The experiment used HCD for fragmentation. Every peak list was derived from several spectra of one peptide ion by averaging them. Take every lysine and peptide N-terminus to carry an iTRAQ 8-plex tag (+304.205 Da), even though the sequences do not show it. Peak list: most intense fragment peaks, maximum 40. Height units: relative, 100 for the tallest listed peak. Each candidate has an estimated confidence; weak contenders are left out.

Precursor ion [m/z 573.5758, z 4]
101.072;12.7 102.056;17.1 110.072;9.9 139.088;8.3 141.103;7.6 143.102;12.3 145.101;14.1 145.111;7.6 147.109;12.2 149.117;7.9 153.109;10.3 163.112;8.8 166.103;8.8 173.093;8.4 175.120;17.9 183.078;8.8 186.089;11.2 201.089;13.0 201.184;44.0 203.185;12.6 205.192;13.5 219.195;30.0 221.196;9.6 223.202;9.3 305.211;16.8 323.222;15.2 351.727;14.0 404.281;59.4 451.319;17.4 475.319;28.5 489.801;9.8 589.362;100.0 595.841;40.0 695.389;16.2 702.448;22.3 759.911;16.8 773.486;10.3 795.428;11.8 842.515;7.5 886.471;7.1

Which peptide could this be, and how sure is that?
VANLAEAQPDREIEK
Certainty: near certain, 99%

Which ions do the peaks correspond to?
101.072 [immonium Q], 102.056 [immonium E], 173.093 [int AE-CO], 183.078 [int AE-H2O], 186.089 [int AN], 201.089 [int AE], 305.211 [whole tag], 404.281 [b(1)], 451.319 [y(1)], 475.319 [b(2)], 489.801 [y(5)++], 589.362 [b(3)], 595.841 [y(7)++], 695.389 [y(9)++], 702.448 [b(4)], 759.911 [y(10)++], 773.486 [b(5)], 795.428 [y(11)++]

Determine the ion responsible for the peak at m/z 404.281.
Assignment for m/z 404.281: b(1), i.e. the first residue (V), charge 1+.

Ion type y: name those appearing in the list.
y1, y5, y7, y9, y10 and y11.

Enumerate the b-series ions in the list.
b1, b2, b3, b4 and b5.

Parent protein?
Glycine--tRNA ligase beta subunit (glyS, P00961), residues 58 to 72.